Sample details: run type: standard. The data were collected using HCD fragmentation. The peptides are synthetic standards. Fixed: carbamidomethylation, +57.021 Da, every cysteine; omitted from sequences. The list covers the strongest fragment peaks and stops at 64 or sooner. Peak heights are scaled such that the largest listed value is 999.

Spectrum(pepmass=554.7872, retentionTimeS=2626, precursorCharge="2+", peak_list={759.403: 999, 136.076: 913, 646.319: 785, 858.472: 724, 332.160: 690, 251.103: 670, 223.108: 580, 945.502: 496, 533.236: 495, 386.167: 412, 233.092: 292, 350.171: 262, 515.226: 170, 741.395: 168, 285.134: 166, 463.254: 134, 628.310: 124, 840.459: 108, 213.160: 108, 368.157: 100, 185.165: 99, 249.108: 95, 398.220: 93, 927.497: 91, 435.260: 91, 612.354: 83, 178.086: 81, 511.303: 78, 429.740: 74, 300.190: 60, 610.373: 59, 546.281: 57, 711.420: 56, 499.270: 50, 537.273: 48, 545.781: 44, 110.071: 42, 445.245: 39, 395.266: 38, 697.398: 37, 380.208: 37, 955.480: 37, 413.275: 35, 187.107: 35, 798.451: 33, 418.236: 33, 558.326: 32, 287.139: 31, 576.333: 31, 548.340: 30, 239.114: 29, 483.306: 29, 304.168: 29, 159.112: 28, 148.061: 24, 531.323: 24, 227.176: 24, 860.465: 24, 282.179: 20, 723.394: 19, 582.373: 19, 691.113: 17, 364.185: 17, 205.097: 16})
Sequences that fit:
  YSVLLFHTE [99%]
Chemical formula: C53H77N11O15
Calculated monoisotopic mass: 1107.5601 Da
Share of listed intensity explained: 93%
Order not fixed by the main ion series: none
Annotated peaks: H immonium (110.071); Y immonium (136.076); y1+ (148.061); int(SV-CO) (159.112); int(VL-CO) (185.165); int(SV) (187.107); int(VL) (213.160); a2+ (223.108); int(LL) (227.176); b2-H2O+ (233.092); int(HT) (239.114); y2+ (249.108); b2+ (251.103); int(SVL-H2O) (282.179); int(FH) (285.134); int(SVL) (300.190); b3-H2O+ (332.160); b3+ (350.171); y3-H2O+ (368.157); y6++ (380.208); y3+ (386.167); int(LFH) (398.220); int(SVLL) (413.275); y7++ (429.740); a4+ (435.260); b4-H2O+ (445.245); b4+ (463.254); int(LFHT) (499.270); int(LLFH) (511.303); y4-H2O+ (515.226); y4+ (533.236); parent-H2O++ (545.781); parent-H2O++ M+1 (546.281); b5-H2O+ (558.326); y5-H2O+ (628.310); y5+ (646.319); y6-H2O+ (741.395); y6+ (759.403); y7-H2O+ (840.459); y7+ (858.472); b7+ (860.465); y8-H2O+ (927.497); y8+ (945.502)